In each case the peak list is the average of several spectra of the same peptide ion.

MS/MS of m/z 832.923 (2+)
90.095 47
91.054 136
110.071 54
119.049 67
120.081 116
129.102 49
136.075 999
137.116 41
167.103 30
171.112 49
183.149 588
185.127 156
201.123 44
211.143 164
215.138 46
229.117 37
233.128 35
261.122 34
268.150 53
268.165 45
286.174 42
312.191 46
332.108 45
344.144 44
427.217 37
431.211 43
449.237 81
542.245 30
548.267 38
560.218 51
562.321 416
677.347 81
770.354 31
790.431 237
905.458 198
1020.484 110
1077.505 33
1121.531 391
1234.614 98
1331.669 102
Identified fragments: 548.267 -> y6, 129.102 -> y1-H2O, 344.144 -> DN(deam)I internal, 136.075 -> Y immonium
Suggested sequence: YDDN(deam)IGVIILTGAGDK
Match probability: 0.60
Next best: SITTVEEDMKQLLSA - 0.15; something else - 0.25
Another sequence also explains some of the peaks.

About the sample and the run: Species of origin: Escherichia coli. For these spectra the fragmentation method was HCD.